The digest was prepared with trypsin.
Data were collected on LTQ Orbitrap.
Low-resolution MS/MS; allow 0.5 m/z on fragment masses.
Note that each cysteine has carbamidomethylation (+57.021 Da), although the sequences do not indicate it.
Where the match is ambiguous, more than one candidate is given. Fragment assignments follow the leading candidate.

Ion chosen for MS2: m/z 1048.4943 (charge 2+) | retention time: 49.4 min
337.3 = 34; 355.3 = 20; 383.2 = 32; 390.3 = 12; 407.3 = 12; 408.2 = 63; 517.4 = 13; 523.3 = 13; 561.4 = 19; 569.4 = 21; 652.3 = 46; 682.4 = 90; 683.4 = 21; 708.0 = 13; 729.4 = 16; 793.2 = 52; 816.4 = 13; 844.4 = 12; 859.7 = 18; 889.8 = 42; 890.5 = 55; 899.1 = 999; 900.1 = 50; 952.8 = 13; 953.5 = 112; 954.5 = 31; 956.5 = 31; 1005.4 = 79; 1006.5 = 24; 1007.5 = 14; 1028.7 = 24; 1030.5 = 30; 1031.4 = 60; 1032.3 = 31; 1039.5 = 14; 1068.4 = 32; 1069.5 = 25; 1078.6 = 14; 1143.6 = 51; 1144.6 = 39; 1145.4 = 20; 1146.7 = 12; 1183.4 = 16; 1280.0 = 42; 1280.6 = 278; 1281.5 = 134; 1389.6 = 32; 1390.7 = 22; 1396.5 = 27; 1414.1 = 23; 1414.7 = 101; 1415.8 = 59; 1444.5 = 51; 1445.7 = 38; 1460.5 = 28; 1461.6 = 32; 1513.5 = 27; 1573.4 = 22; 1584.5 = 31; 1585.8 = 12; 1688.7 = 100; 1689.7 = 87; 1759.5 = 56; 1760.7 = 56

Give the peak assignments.
mz,ion
899.1,y16^2
1280.6,y11
1281.5,y11 M+1
953.5,y8
1414.7,y12
1688.7,b15
682.4,b7
1689.7,b15 M+1
408.2,y4
1415.8,y12 M+1
1143.6,b11
652.3,y6
1144.6,b11 M+1
337.3,y3
1068.4,y9
954.5,y8 M+1
956.5,y17^2
1069.5,y9 M+1
683.4,b7 M+1
523.3,y5
390.3,y4-H2O

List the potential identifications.
IADPDAVK(+6)PDDWDEDAPSK(+6)
Match confidence: 99%

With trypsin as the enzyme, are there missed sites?
Count: 0.

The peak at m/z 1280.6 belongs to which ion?
That's y11 at m/z 1280.6, in other words the last 11 residues (PDDWDEDAPSK), charge 1+.

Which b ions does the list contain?
b7, b11 and b15.